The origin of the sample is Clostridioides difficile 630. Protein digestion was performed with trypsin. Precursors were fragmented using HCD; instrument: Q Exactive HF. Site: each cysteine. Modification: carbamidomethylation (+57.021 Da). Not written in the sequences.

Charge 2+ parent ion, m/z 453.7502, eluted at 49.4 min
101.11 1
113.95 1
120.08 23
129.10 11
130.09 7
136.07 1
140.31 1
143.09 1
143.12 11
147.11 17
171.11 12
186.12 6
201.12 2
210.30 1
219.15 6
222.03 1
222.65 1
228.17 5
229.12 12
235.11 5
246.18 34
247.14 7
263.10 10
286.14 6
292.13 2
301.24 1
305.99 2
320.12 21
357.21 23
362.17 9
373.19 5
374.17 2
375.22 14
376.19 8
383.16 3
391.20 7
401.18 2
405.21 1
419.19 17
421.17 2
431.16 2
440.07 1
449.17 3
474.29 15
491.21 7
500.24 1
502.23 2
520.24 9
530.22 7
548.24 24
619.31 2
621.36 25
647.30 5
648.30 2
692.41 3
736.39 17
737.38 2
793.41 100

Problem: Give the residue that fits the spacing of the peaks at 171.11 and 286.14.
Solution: Gap 115.03: aspartate (D), residue mass 115.03.

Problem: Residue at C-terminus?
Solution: The residue is lysine (K).

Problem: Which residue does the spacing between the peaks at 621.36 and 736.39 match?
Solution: The gap comes to 115.03. The residue that fits is aspartate (D), residue mass 115.03.

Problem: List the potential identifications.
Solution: IGDFVEVK
Match confidence: 99%

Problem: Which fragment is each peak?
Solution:
793.41: y7
246.18: y2
621.36: y5
357.21: y3-H2O
120.08: immonium F
320.12: int GDF
147.11: y1
736.39: y6
419.19: int GDFV
474.29: y4
375.22: y3
229.12: int VE
171.11: b2
129.10: y1-H2O
143.12: a2
263.10: int DF
362.17: int DFV
376.19: int FVE
130.09: y1-NH3
247.14: int FV
491.21: int DFVE
219.15: int FV-CO
286.14: b3
228.17: y2-H2O
235.11: int DF-CO
201.12: int VE-CO
101.11: immonium K

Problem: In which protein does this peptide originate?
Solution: Bifunctional protein GlmU (glmU, Q181B4), residues 342 to 349.

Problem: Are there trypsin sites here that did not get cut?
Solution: No site was missed.

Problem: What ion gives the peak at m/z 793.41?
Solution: Identity of m/z 793.41: y7 - the last 7 residues (GDFVEVK), charge 1+.

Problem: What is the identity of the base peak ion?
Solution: At m/z 793.41 the ion is y7, which denotes the last 7 residues (GDFVEVK), charge 1+.